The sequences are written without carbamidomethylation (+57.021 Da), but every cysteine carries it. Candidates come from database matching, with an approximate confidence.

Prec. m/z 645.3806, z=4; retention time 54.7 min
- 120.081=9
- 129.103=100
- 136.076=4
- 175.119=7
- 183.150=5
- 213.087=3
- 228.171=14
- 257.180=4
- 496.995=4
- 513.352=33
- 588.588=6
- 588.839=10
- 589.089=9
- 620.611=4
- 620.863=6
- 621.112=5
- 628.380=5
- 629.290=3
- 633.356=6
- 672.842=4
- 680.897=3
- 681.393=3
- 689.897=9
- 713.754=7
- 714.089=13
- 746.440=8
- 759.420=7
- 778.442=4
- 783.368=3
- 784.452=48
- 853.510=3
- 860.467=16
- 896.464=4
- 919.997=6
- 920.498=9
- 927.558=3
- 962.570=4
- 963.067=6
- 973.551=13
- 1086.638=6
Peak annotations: 784.452 = y20(3+) | 513.352 = y4 | 860.467 = y7 | 228.171 = b2 | 714.089 = y18(3+) isotope | 973.551 = y8 | 588.839 = y20(4+) isotope | 589.089 = y20(4+) 2nd isotope | 120.081 = Imm-F | 713.754 = y18(3+) | 175.119 = y1 | 759.420 = y6 | 1086.638 = y9 | 620.863 = y21(4+) isotope | 963.067 = y16(2+) isotope | 588.588 = y20(4+) | 628.380 = y5 | 621.112 = y21(4+) 2nd isotope | 257.180 = y4(2+) | 962.570 = y16(2+) | 620.611 = y21(4+) | 213.087 = internal-PD | 853.510 = y14(2+)
Best match: VKPDSKAFHLLQKLLTMDPIKR 99%
Modifications: none | Calculated mass: 2577.4829 Da | Precursor mass error: +4.0 ppm | Cleavages seen: 12 of 21 | From protein: Cyclin-dependent kinase 8 (CDK8, P49336) | Position in protein: 302-323 | Organism: Homo sapiens | Order not shown by the fragments: P3-D4, S5-K6, A7-F8, H9-K13, P19-K21

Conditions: The sample analysed here came from Homo sapiens. The digesting enzyme was trypsin. Precursor fragmentation: HCD.